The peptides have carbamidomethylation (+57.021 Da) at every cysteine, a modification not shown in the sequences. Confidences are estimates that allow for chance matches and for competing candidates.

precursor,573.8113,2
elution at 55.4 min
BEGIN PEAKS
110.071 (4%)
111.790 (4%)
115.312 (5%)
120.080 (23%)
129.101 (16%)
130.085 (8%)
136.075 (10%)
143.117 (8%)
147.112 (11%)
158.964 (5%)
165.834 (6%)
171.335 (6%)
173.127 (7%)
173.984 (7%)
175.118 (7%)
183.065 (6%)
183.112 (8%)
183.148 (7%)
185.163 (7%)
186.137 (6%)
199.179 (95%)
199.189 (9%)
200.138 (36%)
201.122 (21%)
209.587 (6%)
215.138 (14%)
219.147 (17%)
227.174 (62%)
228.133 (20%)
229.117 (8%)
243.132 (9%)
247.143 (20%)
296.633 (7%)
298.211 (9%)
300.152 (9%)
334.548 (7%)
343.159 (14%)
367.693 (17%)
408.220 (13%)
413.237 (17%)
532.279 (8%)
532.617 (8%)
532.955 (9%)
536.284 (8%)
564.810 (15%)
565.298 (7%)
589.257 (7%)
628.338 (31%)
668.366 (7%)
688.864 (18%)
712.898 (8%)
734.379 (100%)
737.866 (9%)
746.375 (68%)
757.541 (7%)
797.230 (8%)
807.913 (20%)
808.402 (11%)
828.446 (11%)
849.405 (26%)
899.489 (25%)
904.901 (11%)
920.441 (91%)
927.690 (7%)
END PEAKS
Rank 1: no reliable match
Neutral mass: 1145.608 Da

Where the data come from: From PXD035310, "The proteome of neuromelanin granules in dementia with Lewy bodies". The sample was taken from Homo sapiens. The protease used was trypsin. MS instrument: Orbitrap Fusion Lumos | fragmentation: HCD.